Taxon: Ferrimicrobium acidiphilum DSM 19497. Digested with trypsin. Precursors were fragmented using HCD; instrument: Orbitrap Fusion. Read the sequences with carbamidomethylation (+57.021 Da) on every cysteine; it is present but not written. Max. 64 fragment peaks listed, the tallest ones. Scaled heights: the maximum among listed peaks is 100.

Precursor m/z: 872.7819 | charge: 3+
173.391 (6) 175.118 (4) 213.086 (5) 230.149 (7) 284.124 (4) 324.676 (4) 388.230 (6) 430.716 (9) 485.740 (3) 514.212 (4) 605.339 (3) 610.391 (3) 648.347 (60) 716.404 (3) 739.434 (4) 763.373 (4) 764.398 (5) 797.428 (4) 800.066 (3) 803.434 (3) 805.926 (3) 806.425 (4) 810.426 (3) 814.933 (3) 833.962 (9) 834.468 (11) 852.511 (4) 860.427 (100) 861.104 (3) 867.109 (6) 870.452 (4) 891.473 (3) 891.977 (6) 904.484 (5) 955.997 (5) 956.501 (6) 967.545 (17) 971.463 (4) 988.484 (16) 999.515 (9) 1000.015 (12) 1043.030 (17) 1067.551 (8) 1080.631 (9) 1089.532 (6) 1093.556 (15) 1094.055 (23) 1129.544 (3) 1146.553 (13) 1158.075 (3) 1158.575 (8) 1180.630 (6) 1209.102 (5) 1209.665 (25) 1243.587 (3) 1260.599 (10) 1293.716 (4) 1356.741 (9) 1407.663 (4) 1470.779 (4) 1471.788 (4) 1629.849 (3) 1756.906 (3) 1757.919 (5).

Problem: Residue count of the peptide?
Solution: 24 residues.

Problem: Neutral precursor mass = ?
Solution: The neutral mass is 2615.324 Da, from (m/z − 1.00728) × 3.

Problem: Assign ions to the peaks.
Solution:
175.118  y1 +R
388.230  y4 +GGV
648.347  y6 +PY
324.676  y6^2+
763.373  y7 +D
860.427  y8 +P
430.716  y8^2+
988.484  y9 +Q
1089.532  y10 +T
1146.553  y11 +G
1260.599  y12 +N
1407.663  y13 +F
610.391  b6
739.434  b7 +E
852.511  b8 +L
967.545  b9 +D
1080.631  b10 +L
1209.665  b11 +E
605.339  b11^2+
1356.741  b12 +F
1470.779  b13 +N
814.933  b15^2+ +GT
1756.906  b16 +Q
971.463  y9-NH3
485.740  y9-H2O^2+
805.926  b15-H2O^2+
870.452  b16-NH3^2+
867.109  precursor-NH3^3+
213.086  internal-PD
230.149  internal-TK
806.425  b15-H2O^2+ 13C
1471.788  b13 13C
1757.919  b16 13C

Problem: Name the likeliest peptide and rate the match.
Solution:
* GITKPIELDLEFNGTQPDPYGGVR - secure
Probably co-isolated: EATETSSEDPLYILYTSGTTGRPK (3+), giving y7 716.404, y8 803.434, y9 904.484, y10 1067.551, y11 1180.630, y12 1293.716